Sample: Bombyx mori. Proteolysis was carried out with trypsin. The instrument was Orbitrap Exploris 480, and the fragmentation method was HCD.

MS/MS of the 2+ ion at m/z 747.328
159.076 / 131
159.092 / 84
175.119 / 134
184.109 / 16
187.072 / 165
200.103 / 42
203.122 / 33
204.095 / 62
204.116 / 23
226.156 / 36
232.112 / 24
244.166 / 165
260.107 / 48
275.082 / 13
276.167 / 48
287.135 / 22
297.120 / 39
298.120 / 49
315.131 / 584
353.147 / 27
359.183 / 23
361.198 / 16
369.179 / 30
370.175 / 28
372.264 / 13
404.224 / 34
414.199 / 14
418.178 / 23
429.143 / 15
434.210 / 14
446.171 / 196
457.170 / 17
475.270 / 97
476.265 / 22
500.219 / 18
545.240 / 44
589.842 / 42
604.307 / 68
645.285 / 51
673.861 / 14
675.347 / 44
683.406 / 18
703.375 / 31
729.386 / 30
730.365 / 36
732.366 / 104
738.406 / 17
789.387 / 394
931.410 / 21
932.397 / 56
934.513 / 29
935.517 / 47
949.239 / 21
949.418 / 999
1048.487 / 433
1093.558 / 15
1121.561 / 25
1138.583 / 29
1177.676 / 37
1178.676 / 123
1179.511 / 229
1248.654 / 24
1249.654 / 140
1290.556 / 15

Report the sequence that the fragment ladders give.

The 2+ precursor ion, m/z 747.328, has neutral mass 1492.641 Da.

The y ions, taken from the C-terminus, build up from water plus a proton (19.018):
y1 175.119: +156.101 = R
y2 276.167: +101.048 = T
y3 404.224: +128.057 = Q
y5 604.307: +200.083 = a gap that fits A + E (order open)
y6 675.347: +71.040 = A
y7 732.366: +57.019 = G
y8 789.387: +57.021 = G
y9 949.418: +160.031 = C(+57.02)
y10 1048.487: +99.069 = V
The gap from the last y ion to the whole peptide (MH+) is 445.16, which corresponds to an open gap

b series | from N-terminus | start H+ (1.007):
b? 187.072: +186.065 = a gap that fits W, or A + D, or E + G (order open)
b? 315.131: +128.059 = Q
b? 446.171: +131.040 = M
b? 545.240: +99.069 = V

What the steps support is <gap 186.065>QMVC(+57.02)GGA<gap 200.083>QTR; they leave the rest open.

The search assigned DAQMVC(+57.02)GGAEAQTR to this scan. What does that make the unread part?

- DA: calculated 186.064, observed 186.065
- EA: calculated 200.080, observed 200.083
Total: 1492.640 Da calculated, 1492.641 Da from the precursor.

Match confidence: secure, 99%
Matched peaks:
159.076,a(2)
175.119,y(1)
187.072,b(2)
200.103,AQ internal
232.112,QM-CO internal
260.107,QM internal
275.082,C(+57.02)GG internal
276.167,y(2)
287.135,a(3)
297.120,b(3)-H2O
315.131,b(3)
404.224,y(3)
418.178,a(4)
429.143,b(4)-NH3
446.171,b(4)
545.240,b(5)
604.307,y(5)
645.285,y(12)-H2O++
675.347,y(6)
732.366,y(7)
789.387,y(8)
931.410,y(9)-H2O
932.397,y(9)-NH3
949.418,y(9)
1048.487,y(10)
1290.556,y(12)-NH3